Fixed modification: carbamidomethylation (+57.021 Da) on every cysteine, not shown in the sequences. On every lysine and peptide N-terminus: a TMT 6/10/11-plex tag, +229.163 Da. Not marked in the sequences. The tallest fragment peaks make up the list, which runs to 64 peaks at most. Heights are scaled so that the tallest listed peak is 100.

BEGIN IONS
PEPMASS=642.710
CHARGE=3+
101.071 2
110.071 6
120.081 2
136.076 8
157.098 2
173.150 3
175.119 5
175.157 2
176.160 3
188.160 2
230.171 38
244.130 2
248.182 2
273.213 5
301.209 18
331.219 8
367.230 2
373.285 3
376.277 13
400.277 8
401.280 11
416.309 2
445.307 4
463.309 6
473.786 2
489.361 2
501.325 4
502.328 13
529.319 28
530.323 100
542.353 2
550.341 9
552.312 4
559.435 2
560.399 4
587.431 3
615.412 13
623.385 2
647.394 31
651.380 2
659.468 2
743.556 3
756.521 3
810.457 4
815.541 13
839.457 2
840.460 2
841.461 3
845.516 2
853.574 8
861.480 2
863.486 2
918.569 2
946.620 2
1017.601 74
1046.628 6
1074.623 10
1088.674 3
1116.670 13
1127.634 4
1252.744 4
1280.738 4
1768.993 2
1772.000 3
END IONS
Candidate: KLDSDVYPSSK
Confidence in the match: very high, 99%
Modifications: only the fixed ones; Monoisotopic mass: 1925.1078 Da; Intensity explained: 39%; Bonds covered: 8 of 10; Source protein: Glutamine and serine-rich protein 1 (QSER1, Q2KHR3); Order not shown by the fragments: L2-D3, S4-D5
Explained peaks: 136.076: imm Y, 230.171: cleaved tag, 376.277: y1+, 463.309: y2+, 550.341: y3+, 559.435: a1+, 587.431: b1+, 647.394: y4+, 810.457: y5+, 815.541: b3+, 1017.601: b5+, 1088.674: a6+, 1116.670: b6+

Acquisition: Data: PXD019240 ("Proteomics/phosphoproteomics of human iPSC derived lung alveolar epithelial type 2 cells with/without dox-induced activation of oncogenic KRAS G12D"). Sample species: Homo sapiens. Recorded for this sample: strain: iPSC line with NKX2-1 GFP and SFTPC tdTomato reporters; material: iPSC-derived alveolar epithelial type 2 cells; genotype: doxycycline-inducible KRAS G12D in AAVS1; extract: whole proteome; tmt mix: doxycycline vs vehicle. Proteins were subjected to digestion with trypsin. The data come from Q Exactive HF-X. The peak lists were processed by MaxQuant, which moves fragments of known charge to their 1+ m/z.